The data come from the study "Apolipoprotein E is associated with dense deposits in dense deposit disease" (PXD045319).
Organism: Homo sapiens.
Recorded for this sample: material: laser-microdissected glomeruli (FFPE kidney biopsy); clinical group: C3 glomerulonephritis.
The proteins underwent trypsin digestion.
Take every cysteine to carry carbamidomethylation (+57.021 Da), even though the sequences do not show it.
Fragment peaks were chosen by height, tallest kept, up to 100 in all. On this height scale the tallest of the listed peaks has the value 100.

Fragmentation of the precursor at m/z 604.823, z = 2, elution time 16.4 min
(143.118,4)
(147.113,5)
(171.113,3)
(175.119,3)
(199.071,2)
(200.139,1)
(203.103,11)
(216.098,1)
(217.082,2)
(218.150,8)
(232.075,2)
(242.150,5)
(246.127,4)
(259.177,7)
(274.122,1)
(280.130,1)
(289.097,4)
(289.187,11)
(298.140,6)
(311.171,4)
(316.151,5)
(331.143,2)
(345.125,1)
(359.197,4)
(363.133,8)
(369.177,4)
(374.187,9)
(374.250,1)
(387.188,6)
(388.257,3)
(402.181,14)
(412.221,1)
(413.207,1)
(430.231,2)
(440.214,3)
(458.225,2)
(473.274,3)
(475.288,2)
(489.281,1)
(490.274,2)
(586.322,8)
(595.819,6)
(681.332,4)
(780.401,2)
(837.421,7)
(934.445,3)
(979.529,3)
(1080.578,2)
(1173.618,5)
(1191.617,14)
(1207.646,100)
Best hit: QTK(me)GVGASGSFR, probability 40%
Peaks accounted for: [(837.421, "y9"), (595.819, "precursor-H2O²⁺"), (681.332, "y7"), (979.529, "y10"), (175.119, "y1"), (490.274, "y10²⁺"), (1080.578, "y11"), (780.401, "y8"), (412.221, "b4-NH3")]